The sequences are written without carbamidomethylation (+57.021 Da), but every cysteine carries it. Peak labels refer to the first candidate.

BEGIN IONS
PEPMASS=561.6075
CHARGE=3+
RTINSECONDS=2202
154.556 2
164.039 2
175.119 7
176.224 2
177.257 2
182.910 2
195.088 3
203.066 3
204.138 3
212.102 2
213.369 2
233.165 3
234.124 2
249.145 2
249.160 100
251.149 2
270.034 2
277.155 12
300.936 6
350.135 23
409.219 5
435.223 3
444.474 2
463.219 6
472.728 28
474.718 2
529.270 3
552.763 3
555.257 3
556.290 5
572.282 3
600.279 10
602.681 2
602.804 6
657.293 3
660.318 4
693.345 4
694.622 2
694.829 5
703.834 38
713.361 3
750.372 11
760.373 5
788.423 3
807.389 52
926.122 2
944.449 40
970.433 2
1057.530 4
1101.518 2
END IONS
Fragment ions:
ion	m/z
y1	175.119
internal-HG	195.088
internal-SD	203.066
a2	249.160
internal-IH	251.149
b2	277.155
internal-SDF	350.135
y3	409.219
internal-ISDF	463.219
y8^2	472.728
y9^2	529.270
b10-18^2	555.257
y4	556.290
y10^2	602.804
y11^2	660.318
y5	693.345
y12-18^2	694.829
y12^2	703.834
y6	750.372
y13^2	760.373
y7	807.389
y8	944.449
y9	1057.530
Top hit: YISDFIHGGHFYAR
Confidence in the match: firm, 99%
Other possibilities: none close
Calculated mass: 1681.8001 Da | Bond coverage: 12 of 13 | Order not shown by the fragments: Y12-A13

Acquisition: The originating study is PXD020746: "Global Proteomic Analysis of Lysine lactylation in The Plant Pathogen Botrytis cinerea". The sample: organism: Botrytis cinerea; strain: B05.10; material: mycelium; genotype: wild type; medium: YEPD; extract: anti-lactyllysine enriched tryptic peptides. Proteolysis was carried out with trypsin. Acquired on Q Exactive HF with HCD.